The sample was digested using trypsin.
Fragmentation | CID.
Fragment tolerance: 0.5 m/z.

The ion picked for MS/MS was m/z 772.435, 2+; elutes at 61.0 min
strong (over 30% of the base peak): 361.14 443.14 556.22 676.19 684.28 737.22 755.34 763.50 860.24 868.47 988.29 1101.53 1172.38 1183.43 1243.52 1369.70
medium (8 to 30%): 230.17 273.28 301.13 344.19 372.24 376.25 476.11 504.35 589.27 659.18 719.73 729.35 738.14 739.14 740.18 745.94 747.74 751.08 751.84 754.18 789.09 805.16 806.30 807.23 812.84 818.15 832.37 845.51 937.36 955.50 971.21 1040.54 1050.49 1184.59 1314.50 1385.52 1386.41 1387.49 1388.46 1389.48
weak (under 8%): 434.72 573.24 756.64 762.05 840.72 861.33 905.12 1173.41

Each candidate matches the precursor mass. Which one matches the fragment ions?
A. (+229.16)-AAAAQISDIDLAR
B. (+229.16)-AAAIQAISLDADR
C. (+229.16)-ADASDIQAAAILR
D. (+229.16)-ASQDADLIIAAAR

B = (+229.16)-AAAIQAISLDADR. Counting the matched b and y ions gives 9 for A, 20 for B, 3 for C and 3 for D.

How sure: very high
Fragment ions: 301.13: b1; 344.19: a2; 361.14: y3; 372.24: b2; 443.14: b3; 476.11: y4; 556.22: b4; 589.27: y5; 659.18: y6-NH3; 676.19: y6; 684.28: b5; 737.22: b6-H2O; 755.34: b6; 763.50: prec-H2O(2+); 789.09: y7; 860.24: y8; 861.33: y8+i; 868.47: b7; 937.36: b8-H2O; 955.50: b8; 988.29: y9; 1040.54: a9; 1050.49: b9-H2O; 1101.53: y10; 1172.38: y11; 1173.41: y11+i; 1183.43: b10; 1184.59: b10+i; 1243.52: y12; 1369.70: b12